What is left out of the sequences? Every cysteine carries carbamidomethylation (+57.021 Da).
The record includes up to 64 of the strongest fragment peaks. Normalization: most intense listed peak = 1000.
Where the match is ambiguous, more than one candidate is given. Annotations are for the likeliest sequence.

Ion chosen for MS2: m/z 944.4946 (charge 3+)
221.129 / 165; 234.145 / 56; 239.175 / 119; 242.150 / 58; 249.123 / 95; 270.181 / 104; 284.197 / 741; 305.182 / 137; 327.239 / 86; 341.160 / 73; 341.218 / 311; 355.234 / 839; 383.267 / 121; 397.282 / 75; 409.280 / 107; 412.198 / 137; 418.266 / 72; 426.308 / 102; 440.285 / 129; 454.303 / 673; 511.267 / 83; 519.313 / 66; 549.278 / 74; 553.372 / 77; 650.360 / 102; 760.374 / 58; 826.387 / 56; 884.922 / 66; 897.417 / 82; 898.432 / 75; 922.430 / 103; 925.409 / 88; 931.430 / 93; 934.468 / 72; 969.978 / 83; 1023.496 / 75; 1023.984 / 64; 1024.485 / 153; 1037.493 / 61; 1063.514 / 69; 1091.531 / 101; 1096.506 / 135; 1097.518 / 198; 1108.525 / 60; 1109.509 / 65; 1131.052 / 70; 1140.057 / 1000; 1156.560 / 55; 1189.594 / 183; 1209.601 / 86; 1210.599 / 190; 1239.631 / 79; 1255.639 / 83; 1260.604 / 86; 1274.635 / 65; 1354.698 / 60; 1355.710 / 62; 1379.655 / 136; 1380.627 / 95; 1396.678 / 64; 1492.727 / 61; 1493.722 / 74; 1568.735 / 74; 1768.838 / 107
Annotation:
1140.057	y22^2
355.234	b4
284.197	b3
454.303	b5
1189.594	y23^2
1024.485	y9
412.198	internal-PGWA
305.182	y3
383.267	internal-VIAV
1768.838	y17
270.181	internal-AVV
426.308	a5
650.360	y6
1091.531	y21^2
925.409	y8
1260.604	y11
327.239	a4
511.267	internal-PGWAV
969.978	y19^2
553.372	b6
341.160	internal-PGW
934.468	y18^2
418.266	y4
1131.052	y22-H2O^2
884.922	y17^2
519.313	y5
1274.635	y25^2
234.145	y2
Putative peptide: AVIAVVPGWAVGGGHSLHVVCDMTIASK (almost certain)
Modified residues: only the fixed ones; Chemical formula: C126H203N35O35S2; Monoisotopic mass: 2830.4622 Da; Error: -0.1 ppm; Matched intensity: 62%; Backbone bonds with an ion: 16 of 27; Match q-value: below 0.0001; Source protein: 1,4-dihydroxy-2-naphthoyl-CoA synthase (menB, Q1D7L6); Organism: Myxococcus xanthus; Neutral mass: 2830.462 Da
Probably mixed in: TFADGWLAQANYTWSR [z=2] - b2 249.123, y4 549.278, y6 826.387, y7 897.417, y10 1209.601

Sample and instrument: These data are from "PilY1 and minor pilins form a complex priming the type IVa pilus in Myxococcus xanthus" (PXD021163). The sample originates from Myxococcus xanthus DK 1622. The study asks how PilY1 and four minor pilins contribute to type IVa pilus extension in Myxococcus xanthus. Label-free proteomics was used on whole-cell extracts of cells grown on CTT agar and on pull-downs of tagged PilY1.3 or PilW3 against tagged GFP controls, to find interaction partners within the pilus machine. Sample details: strain: DK1622 derivative. Enzyme used for proteolysis: trypsin. The mass spectrometer was Q Exactive.